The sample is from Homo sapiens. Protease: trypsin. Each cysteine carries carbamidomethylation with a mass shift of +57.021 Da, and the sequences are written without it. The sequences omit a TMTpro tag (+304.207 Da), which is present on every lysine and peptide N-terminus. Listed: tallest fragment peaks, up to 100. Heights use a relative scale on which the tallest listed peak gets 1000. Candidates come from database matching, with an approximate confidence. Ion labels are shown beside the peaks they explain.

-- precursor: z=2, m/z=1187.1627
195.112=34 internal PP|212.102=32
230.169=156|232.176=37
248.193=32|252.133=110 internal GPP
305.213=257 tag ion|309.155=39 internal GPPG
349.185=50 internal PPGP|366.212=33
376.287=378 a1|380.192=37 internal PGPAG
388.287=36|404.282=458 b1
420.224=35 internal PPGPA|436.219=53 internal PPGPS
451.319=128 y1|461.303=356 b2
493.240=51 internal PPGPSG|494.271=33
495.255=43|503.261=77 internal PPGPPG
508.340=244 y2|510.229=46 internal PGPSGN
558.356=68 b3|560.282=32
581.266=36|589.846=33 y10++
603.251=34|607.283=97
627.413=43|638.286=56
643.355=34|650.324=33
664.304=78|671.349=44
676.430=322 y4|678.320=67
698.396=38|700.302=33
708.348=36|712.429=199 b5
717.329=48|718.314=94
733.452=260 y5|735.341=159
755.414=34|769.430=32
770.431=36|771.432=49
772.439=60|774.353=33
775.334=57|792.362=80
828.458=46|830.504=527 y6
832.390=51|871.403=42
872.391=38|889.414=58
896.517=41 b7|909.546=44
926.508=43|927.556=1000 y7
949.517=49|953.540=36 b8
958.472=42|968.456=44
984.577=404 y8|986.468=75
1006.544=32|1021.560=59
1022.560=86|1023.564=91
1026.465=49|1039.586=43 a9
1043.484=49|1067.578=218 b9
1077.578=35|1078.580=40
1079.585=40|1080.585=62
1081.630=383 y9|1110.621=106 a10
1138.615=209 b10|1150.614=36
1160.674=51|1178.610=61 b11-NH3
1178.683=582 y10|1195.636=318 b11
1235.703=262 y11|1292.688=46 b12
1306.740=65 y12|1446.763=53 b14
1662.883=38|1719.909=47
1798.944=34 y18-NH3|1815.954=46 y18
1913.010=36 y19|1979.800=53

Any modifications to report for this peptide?
Negative.

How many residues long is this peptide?
The peptide has 21 residues.

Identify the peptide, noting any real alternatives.
#1 VGPPGPSGNAGPPGPPGPAGK | confident, 99%

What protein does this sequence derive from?
Collagen alpha-1(I) chain (COL1A1, P02452), residues 883 to 903.

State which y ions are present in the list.
y1, y2, y4, y5, y6, y7, y8, y9, y10, y11, y12, y18 and y19.